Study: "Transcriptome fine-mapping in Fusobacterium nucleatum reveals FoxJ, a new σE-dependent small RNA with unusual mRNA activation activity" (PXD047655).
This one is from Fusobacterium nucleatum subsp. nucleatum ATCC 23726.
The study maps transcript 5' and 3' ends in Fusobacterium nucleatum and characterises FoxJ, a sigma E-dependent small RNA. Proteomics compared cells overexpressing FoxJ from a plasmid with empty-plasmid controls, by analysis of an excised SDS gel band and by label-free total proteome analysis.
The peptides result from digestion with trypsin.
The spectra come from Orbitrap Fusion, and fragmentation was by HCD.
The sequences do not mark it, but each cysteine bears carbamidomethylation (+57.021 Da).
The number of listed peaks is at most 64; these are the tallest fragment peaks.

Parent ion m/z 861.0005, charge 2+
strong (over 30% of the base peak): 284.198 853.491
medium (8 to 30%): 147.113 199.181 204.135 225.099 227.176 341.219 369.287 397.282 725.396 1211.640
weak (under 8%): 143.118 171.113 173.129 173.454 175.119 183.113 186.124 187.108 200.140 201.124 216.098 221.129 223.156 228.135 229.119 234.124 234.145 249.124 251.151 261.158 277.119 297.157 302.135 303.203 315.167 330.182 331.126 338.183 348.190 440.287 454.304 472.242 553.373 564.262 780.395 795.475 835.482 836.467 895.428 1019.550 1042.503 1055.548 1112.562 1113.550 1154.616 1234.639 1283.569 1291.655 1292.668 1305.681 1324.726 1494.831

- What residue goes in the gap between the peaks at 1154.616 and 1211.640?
  Gap 57.024: glycine (G), residue mass 57.021.

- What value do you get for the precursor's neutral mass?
  Multiplying (m/z − 1.00728) by 2 gives a neutral mass of 1719.986 Da.

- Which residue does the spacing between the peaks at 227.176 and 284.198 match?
  The spacing comes out at 57.022. That corresponds to glycine (G), residue mass 57.021.

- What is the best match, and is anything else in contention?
  1) IIGLIGVSDPPRENIK	very strong

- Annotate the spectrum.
    853.491 y7
  284.198 b3
  199.181 a2
  227.176 b2
  1211.640 y11
  369.287 a4
  341.219 internal-GLIG
  397.282 b4
  147.113 y1
  836.467 y7-NH3
  228.135 internal-NI
  1324.726 y12
  1055.548 y9
  200.140 internal-NI-CO
  1494.831 y14
  171.113 internal-IG
  835.482 y7-H2O
  187.108 internal-VS
  143.118 internal-IG-CO
  302.135 internal-VSD
  1154.616 y10

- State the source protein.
  Heavy metal translocating P-type ATPase (HMPREF0397_1123, D5RD38), residues 546 to 561.